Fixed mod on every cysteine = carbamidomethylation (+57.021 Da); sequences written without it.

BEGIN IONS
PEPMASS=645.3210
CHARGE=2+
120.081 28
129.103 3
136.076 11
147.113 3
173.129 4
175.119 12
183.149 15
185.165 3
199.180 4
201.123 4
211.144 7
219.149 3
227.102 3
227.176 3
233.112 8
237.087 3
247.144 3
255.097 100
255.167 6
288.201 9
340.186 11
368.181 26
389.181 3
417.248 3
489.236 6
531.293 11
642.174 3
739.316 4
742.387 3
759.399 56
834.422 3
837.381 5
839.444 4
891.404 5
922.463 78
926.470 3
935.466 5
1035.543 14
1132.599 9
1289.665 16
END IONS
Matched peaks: 255.097 is b2+ | 922.463 is y7+ | 759.399 is y6+ | 368.181 is b3+ | 183.149 is internal PL-CO | 1035.543 is y8+ | 175.119 is y1+ | 136.076 is imm Y | 340.186 is a3+ | 531.293 is y4+ | 1132.599 is y9+ | 288.201 is y2+ | 211.144 is internal PL | 489.236 is internal PLYD | 237.087 is b2-H2O+ | 227.102 is a2+ | 417.248 is y3+
Proposed peptide: [Formyl]-EPLYDINELR
Match confidence: probable
PTMs: formylation on the N-terminus | Monoisotopic mass: 1288.6299 Da | Precursor mass error: -1.9 ppm | Intensity explained: 75% | Bonds covered: 8 of 9 | Measured neutral mass: 1288.627 Da

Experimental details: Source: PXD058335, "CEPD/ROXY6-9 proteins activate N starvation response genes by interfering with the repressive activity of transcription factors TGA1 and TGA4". The sample is from Arabidopsis thaliana. The sample: strain: Col-0; material: root; treatment: biotin 150 µM, 1 h; extract: streptavidin pull-down of biotinylated proteins. Protease used: trypsin. Recorded on Q Exactive HF. Fragment peaks have been charge-reduced to 1+ wherever their charge could be determined.